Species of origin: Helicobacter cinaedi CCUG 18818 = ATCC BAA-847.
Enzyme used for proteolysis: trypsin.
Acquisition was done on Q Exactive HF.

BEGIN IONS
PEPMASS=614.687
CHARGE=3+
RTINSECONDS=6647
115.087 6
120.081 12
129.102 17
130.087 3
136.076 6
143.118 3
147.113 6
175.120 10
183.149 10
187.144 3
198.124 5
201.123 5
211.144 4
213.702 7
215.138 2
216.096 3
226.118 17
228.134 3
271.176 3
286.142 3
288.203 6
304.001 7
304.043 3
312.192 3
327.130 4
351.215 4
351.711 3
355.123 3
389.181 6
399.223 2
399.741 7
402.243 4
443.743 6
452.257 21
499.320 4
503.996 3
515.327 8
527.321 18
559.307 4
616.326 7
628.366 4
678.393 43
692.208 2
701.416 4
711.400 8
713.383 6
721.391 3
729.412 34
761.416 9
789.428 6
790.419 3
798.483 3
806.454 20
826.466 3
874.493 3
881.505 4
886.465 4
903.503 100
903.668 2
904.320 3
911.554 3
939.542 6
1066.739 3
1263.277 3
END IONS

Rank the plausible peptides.
TTKLDGIPIPQYINLR [99%]

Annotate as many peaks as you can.
175.120 is y1 +R, 288.203 is y2 +L, 402.243 is y3 +N, 515.327 is y4 +I, 678.393 is y5 +Y, 806.454 is y6 +Q, 903.503 is y7 +P, 452.257 is y7²⁺, 559.307 is b5, 616.326 is b6 +G, 729.412 is b7 +I, 826.466 is b8 +P, 939.542 is b9 +I, 271.176 is y2-NH3, 789.428 is y6-NH3, 886.465 is y7-NH3, 443.743 is y7-NH3²⁺, 711.400 is b7-H2O, 701.416 is a7, 911.554 is a9, 183.149 is IP-CO internal, 198.124 is PQ-CO internal, 211.144 is IP internal, 226.118 is PQ internal, 228.134 is IN internal, 389.181 is PQY internal, 399.223 is LDGI internal, 136.076 is Y immonium

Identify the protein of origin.
Conjugal transfer protein TraF (HCBAA847_1892, A0AAI8MQB3), residues 529 to 544.

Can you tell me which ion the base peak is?
The m/z 903.503 peak is y7, meaning the last 7 residues (PQYINLR), charge 1+.

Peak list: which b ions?
b5, b6, b7, b8 and b9.

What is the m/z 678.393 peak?
m/z: 678.393 | Ion: y5 | Description: the last 5 residues (YINLR), charge 1+